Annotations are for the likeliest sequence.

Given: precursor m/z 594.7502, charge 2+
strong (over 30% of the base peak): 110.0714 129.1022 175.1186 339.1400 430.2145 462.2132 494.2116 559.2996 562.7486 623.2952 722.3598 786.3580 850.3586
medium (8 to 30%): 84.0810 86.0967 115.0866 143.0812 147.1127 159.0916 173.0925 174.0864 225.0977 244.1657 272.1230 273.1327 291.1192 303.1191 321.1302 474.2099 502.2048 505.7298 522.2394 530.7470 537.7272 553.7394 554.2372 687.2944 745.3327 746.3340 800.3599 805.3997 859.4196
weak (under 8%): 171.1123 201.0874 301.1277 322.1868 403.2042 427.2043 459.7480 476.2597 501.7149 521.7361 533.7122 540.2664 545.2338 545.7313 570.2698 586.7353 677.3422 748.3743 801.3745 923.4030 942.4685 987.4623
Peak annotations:
175.1186  y1
322.1868  y2
687.2944  y5
850.3586  y6
494.2116  y7^2+
537.7272  y8^2+
339.1400  b3
502.2048  b4
476.2597  y4-CH4SO
623.2952  y5-CH4SO
786.3580  y6-CH4SO
462.2132  y7-CH4SO^2+
505.7298  y8-CH4SO^2+
321.1302  b3-H2O
174.0864  a2
474.2099  a4
562.7486  precursor-CH4SO^2+
110.0714  H immonium
Best match: NSHYM[Oxidation]AM[Oxidation]FR - 99%
Modifications: oxidation on M5 and oxidation on M7 | Theoretical neutral mass: 1187.4852 Da | Precursor error: +0.5 ppm | Bonds covered: 6 of 8 | Protein: 3-amino-5-hydroxybenzoate synthase (rifK, O52552) | Location: 288-296 | Measured neutral mass: 1187.486 Da

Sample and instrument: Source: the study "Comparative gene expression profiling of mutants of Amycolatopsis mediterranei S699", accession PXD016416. The origin of the sample is Amycolatopsis mediterranei S699. Conditions of this sample: material: cells. Proteins were subjected to digestion with trypsin. For these measurements the instrument was Q Exactive.